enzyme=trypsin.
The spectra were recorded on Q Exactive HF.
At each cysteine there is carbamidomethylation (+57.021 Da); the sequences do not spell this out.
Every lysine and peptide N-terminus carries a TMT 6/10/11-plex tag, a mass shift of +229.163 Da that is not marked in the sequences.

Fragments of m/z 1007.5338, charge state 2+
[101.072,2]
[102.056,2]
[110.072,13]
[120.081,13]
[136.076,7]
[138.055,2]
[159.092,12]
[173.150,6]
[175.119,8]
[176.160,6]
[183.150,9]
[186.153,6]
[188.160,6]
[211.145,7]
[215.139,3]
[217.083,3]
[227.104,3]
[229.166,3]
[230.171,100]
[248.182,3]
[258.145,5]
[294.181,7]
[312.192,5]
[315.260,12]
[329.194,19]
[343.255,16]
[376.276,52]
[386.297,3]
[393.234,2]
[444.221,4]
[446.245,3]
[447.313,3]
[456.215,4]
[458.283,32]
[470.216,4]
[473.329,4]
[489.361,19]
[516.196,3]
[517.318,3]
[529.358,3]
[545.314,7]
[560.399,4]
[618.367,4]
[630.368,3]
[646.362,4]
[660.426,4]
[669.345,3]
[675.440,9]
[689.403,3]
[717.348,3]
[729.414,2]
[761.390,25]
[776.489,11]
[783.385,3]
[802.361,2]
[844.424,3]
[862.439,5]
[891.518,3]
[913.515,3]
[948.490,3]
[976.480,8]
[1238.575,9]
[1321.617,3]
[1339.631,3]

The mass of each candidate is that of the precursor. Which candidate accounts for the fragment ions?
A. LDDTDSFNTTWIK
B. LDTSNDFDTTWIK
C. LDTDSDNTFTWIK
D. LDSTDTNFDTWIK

The peptide is LDSTDTNFDTWIK (D).

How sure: very strong
Labelled peaks:
imm F: 120.081
imm W: 159.092
int(TD): 217.083
whole tag: 230.171
a_1: 315.260
b_1: 343.255
y_1: 376.276
b_2: 458.283
y_2: 489.361
a_3: 517.318
b_3: 545.314
a_4: 618.367
b_4: 646.362
y_3: 675.440
b_5: 761.390
y_4: 776.489
b_6-H2O: 844.424
b_6: 862.439
y_5: 891.518
a_7: 948.490
b_7: 976.480
b_9: 1238.575
b_10-H2O: 1321.617
b_10: 1339.631